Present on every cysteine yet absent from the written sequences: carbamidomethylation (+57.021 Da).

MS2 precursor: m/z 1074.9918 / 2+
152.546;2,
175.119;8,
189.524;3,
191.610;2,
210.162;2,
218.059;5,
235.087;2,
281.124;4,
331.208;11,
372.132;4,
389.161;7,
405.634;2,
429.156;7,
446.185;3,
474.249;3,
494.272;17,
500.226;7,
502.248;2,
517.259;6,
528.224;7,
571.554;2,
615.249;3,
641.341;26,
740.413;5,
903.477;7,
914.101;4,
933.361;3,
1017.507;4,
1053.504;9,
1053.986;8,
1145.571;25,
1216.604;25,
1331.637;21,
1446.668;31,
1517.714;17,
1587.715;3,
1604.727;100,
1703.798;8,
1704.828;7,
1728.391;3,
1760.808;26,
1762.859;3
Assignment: GCK[Carbamyl]GVSADDAAGNYVFYGVR
Match probability: 0.90
Other candidates: n/a
Mods: carbamylation on K3; Chemical formula: C92H137N27O31S; Mass error: -0.2 ppm; Backbone bonds with an ion: 16 of 19; Measured neutral mass: 2147.969 Da
Fragment matches: 175.119 (y1), 331.208 (y3), 494.272 (y4), 641.341 (y5), 740.413 (y6), 903.477 (y7), 1017.507 (y8), 1145.571 (y10), 1216.604 (y11), 1331.637 (y12), 1446.668 (y13), 1517.714 (y14), 1604.727 (y15), 1703.798 (y16), 1760.808 (y17), 218.059 (b2), 389.161 (b3), 446.185 (b4), 933.361 (b9), 1587.715 (y15-NH3), 372.132 (b3-NH3), 429.156 (b4-NH3), 528.224 (b5-NH3), 615.249 (b6-NH3)

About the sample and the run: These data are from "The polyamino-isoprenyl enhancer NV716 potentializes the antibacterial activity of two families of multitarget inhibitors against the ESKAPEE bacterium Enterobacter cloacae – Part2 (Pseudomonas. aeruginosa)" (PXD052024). Sample species: Pseudomonas aeruginosa BWHPSA046. Lysate (1 mg/mL) incubated with CyC32yne 200 µM or DMSO overnight; click reaction with desthiobiotin-PEG3-azide; acetone precipitation; streptavidin enrichment; in-gel trypsin digestion; nanoLC-MS/MS on Q Exactive Plus (HCD). Recorded for this sample: strain: PAO1; material: total cell lysate; extract: streptavidin enrichment of desthiobiotin-clicked proteins. Proteins were digested with trypsin. The instrument in this experiment was Q Exactive Plus. Where isotope peaks gave a fragment's charge, it was converted to its singly charged m/z.